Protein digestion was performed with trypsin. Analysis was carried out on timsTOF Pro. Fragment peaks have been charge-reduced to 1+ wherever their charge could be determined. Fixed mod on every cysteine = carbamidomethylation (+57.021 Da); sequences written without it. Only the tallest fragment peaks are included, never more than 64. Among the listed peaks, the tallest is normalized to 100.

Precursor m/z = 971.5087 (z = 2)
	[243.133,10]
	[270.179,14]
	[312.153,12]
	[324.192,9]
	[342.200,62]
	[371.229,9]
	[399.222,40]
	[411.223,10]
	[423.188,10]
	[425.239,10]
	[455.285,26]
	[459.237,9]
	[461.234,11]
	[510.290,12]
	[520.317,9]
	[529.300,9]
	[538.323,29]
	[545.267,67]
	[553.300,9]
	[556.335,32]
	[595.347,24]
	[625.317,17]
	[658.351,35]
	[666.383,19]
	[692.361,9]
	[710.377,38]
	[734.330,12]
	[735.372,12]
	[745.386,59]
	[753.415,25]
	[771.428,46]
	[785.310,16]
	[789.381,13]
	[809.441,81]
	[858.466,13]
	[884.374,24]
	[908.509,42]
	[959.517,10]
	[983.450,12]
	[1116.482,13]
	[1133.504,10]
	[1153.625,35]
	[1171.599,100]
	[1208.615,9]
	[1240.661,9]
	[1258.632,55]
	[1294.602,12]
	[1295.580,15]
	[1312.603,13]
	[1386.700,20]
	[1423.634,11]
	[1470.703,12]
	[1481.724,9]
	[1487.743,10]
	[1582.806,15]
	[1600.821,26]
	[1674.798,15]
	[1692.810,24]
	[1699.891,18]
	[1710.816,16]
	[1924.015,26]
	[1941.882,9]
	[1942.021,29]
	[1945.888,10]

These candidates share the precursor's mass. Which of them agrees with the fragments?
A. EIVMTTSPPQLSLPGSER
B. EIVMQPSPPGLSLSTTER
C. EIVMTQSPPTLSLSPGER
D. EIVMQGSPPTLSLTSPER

The answer is C, EIVMTQSPPTLSLSPGER.

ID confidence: 0.90
Matched peaks: 545.267 y5, 342.200 b3, 745.386 y7, 399.222 int PTLS, 1153.625 y11, 658.351 y6, 1600.821 y15, 1699.891 y16, 1582.806 y15-H2O, 789.381 b7, 858.466 y8, 735.372 y14++, 959.517 y9, 243.133 b2, 1240.661 y12, 324.192 b3-H2O